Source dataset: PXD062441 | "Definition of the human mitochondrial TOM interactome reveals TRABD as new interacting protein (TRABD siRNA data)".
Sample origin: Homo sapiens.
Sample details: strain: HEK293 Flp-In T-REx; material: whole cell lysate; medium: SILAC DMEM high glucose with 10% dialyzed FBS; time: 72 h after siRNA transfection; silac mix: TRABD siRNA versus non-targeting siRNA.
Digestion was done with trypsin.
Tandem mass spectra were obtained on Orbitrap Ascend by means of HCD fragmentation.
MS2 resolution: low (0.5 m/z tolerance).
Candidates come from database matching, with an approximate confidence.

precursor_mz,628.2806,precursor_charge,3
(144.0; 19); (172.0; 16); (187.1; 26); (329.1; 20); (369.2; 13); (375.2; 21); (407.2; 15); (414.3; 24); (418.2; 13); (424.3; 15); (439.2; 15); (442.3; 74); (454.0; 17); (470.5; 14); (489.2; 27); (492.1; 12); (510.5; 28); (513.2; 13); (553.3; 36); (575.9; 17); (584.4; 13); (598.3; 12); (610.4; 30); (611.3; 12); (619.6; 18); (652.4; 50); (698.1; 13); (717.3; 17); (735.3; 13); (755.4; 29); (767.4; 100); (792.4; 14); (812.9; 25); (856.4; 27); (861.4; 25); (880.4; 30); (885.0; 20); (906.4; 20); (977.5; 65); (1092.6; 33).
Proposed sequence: [Carbamidomethyl]-GGSDDSSKDPIDVNYEK
Confidence: leaning, 80%
Runners-up: anything else, doubtful, 20%
Measured neutral mass: 1881.820 Da
Fragment ions:
(144.0; 19) a2; (172.0; 16) b2; (187.1; 26) none; (329.1; 20) none; (369.2; 13) none; (375.2; 21) none; (407.2; 15) none; (414.3; 24) none; (418.2; 13) none; (424.3; 15) none; (439.2; 15) y3; (442.3; 74) none; (454.0; 17) b9++; (470.5; 14) none; (489.2; 27) b5; (492.1; 12) none; (510.5; 28) none; (513.2; 13) none; (553.3; 36) y4; (575.9; 17) none; (584.4; 13) none; (598.3; 12) none; (610.4; 30) none; (611.3; 12) none; (619.6; 18) none; (652.4; 50) y5; (698.1; 13) y12++; (717.3; 17) none; (735.3; 13) none; (755.4; 29) y13++; (767.4; 100) y6; (792.4; 14) none; (812.9; 25) y14++; (856.4; 27) y15++; (861.4; 25) none; (880.4; 30) y7; (885.0; 20) y16++; (906.4; 20) b9; (977.5; 65) y8; (1092.6; 33) y9.